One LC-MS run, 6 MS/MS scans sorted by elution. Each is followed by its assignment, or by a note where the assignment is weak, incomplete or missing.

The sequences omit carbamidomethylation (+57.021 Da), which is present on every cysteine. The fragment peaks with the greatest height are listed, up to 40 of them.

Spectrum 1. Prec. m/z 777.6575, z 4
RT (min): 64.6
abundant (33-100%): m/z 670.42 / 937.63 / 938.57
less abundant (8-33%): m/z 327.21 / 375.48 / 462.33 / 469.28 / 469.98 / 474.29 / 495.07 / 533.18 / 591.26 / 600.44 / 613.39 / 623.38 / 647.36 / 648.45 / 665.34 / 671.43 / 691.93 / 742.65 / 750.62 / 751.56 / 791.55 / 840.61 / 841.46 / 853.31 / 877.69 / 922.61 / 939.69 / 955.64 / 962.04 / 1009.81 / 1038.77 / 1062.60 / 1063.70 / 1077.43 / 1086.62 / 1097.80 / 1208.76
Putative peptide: LLSHTLLVTLACHHPNDFTPAVHASLDK, probability 0.90
Molecular formula: C139H219N39O40S
Peak assignments: 937.63 (y9), 938.57 (y9 isotope), 670.42 (y6), 840.61 (y8), 533.18 (y5 or b14^3+), 462.33 (y4), 1038.77 (y10), 962.04 (b17^2+), 671.43 (y6 isotope), 751.56 (y7-H2O), 665.34 (b6), 877.69 (b8), 375.48 (y3), 841.46 (y8 isotope)

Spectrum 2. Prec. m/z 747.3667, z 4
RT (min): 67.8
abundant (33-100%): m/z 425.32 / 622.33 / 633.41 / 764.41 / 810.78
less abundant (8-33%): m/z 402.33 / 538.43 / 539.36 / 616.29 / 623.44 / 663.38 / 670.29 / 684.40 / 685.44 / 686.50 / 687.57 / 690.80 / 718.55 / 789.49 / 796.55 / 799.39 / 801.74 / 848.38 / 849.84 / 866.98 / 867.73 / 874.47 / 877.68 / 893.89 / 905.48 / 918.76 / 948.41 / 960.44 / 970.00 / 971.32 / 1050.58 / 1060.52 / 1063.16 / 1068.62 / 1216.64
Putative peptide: KYCGIPGEYWLGNDKISQLTNM(+15.99)GPTK, probability 0.90
Molecular formula: C132H204N34O41S2
Peak assignments: 622.33 (b5), 810.78 (y15^2+), 764.41 (y7), 623.44 (b5 isotope), 960.44 (y17^2+), 905.48 (b8), 663.38 (y6), 866.98 (y16^2+), 684.40 (b11^2+), 1050.58 (b9-H2O), 402.33 (y4), 1068.62 (b9)

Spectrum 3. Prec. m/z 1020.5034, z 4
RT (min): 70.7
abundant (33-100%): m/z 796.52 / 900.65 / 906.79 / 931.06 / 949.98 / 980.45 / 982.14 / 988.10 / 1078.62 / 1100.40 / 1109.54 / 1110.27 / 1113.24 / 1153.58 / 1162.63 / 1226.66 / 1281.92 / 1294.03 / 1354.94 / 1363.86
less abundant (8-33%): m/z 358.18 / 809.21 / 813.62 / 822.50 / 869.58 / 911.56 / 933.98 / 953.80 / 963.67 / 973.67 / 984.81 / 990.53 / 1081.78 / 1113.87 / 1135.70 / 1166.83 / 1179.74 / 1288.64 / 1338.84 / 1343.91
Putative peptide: FAHTNIESLVNKYDDDGEGITLFRPSHLTNKFEDR, probability 0.90
Molecular formula: C180H272N50O59
Peak assignments: 1109.54 (y19^2+), 1110.27 (b20^2+), 1281.92 (y22^2+), 900.65 (b8), 1226.66 (b11), 1354.94 (b12), 1343.91 (y11), 813.62 (b7), 1166.83 (y20^2+)

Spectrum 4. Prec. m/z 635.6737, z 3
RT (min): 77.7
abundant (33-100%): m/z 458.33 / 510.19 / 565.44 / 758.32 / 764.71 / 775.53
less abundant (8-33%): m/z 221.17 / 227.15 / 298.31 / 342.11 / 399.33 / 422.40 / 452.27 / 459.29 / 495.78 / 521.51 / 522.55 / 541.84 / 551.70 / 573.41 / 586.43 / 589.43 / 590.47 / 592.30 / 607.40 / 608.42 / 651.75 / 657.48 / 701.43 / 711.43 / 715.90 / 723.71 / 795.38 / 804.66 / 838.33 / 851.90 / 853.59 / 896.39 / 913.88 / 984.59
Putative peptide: ETFPEATIIKPADIFGR, probability 0.90
Molecular formula: C88H137N21O26
Peak assignments: 764.71 (y14^2+), 775.53 (y7), 510.19 (y14^3+), 565.44 (y10^2+), 758.32 (b7-H2O or y7-NH3), 607.40 (y5), 838.33 (y15^2+), 651.75 (y12^2+), 452.27 (y8^2+), 715.90 (y13^2+), 608.42 (y5 isotope)

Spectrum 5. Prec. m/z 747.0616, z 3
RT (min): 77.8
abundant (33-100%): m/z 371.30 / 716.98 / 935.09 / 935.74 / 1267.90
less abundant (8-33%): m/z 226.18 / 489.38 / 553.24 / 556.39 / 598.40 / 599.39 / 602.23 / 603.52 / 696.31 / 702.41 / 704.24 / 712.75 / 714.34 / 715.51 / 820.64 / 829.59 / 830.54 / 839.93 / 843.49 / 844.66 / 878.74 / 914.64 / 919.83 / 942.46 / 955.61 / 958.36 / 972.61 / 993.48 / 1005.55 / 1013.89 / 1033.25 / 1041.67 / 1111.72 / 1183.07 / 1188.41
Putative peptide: ALELLKEEDLIEEDDIPVR, probability 0.90
Molecular formula: C98H163N23O36
Peak assignments: 371.30 (y3), 935.09 (b16^2+), 1267.90 (b11), 714.34 (y6), 878.74 (b15^2+), 1033.25 (b18^2+), 972.61 (y8), 843.49 (y7), 1041.67 (b9)

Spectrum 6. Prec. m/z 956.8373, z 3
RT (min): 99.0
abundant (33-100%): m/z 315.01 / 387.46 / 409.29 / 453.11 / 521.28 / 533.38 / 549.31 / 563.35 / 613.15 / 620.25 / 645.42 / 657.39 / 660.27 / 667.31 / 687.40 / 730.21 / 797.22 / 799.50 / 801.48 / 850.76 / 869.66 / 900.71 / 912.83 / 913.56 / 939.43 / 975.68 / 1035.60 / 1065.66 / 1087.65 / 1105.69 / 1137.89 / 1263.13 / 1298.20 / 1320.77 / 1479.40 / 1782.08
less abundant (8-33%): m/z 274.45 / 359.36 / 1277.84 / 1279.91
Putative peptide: unidentified

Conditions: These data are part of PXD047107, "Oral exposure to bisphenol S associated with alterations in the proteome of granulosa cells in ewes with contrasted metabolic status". Sample from Ovis aries. The study examines how chronic oral bisphenol S exposure (0 or 50 µg/kg/day) affects the granulosa cell proteome of ewes on restricted or well-fed diets, in a 2x2 design with 4 pooled biological replicates per group. Granulosa cells lysed in SDS buffer; 50 µg protein run on SDS-PAGE, cut into 4 strips, in-gel reduced, alkylated, trypsin digested, C18 cleaned; nanoLC (C18, 90 min gradient) on LTQ Orbitrap Velos Pro, positive DDA top-20 CID. Recorded for this sample: strain: Ile-de-France; material: granulosa cells from preovulatory follicles; fraction: gel band 3. Protease used: trypsin. Mass spectrometer used: LTQ Orbitrap Velos. Fragment masses are of low resolution, good to about 0.5 m/z.